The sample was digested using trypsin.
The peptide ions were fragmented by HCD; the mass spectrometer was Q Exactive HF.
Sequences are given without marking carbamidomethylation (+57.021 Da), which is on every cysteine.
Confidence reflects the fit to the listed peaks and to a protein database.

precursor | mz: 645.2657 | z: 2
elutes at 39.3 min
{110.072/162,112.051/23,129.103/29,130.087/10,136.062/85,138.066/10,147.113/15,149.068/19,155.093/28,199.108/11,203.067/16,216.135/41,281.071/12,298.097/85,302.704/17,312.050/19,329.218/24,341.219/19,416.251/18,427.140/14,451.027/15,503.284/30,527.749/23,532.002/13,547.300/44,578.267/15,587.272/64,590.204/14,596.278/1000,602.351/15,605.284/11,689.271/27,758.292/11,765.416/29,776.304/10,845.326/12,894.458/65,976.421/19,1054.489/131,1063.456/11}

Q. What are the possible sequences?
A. HCEYVSSLS(ph)K
Match confidence: 98%

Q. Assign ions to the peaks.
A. 110.072 is immonium H | 129.103 is y1-H2O+ | 130.087 is y1-NH3+ | 147.113 is y1+ | 216.135 is y2-H3PO4+ | 298.097 is b2+ | 329.218 is y3-H3PO4+ | 416.251 is y4-H3PO4+ | 427.140 is b3+ | 503.284 is y5-H3PO4+ | 527.749 is y9-H3PO4++ | 590.204 is b4+ | 596.278 is prec-H3PO4++ | 602.351 is y6-H3PO4+ | 689.271 is b5+ | 758.292 is b6-H2O+ | 765.416 is y7-H3PO4+ | 776.304 is b6+ | 845.326 is b7-H2O+ | 894.458 is y8-H3PO4+ | 976.421 is b8+ | 1054.489 is y9-H3PO4+

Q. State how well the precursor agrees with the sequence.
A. That is an error of +0.7 ppm, since the calculated m/z is 645.2652.